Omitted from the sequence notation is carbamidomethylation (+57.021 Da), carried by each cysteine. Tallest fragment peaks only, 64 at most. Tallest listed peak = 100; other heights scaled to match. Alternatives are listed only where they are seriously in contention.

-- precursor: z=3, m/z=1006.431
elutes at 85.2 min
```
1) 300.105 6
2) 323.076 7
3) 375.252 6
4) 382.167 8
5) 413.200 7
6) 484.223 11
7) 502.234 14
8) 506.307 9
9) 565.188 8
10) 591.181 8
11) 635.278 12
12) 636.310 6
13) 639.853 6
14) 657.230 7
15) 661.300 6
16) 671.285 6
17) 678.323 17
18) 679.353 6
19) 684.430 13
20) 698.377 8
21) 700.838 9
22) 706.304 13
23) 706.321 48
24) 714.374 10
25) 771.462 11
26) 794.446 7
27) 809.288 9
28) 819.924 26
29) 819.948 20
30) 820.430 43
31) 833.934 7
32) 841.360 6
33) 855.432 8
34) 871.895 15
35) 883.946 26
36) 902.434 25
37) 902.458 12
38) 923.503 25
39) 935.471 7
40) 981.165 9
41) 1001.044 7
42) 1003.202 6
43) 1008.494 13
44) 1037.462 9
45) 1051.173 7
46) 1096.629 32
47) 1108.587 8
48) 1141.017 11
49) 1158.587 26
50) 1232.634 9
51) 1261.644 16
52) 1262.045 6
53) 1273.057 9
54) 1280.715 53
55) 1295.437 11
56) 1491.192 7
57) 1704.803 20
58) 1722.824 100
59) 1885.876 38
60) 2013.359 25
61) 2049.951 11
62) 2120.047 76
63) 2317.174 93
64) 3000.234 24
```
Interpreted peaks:
  506.31 y4+
  923.50 y8+
  1108.59 y10+ +NA
  1722.82 y15+
  1885.88 y16+ +Y
  809.29 b8+
  1295.44 b11+ +CYY
  1704.80 y15-H2O+
  1262.05 y22-H2O++
Rank 1: GCCVSSSACYYPLDECNAGNFVFAIR 60%
Neutral mass: 3016.271 Da

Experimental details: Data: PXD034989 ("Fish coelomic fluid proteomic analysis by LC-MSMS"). Enzyme used for proteolysis: trypsin. Instrument used: timsTOF Pro.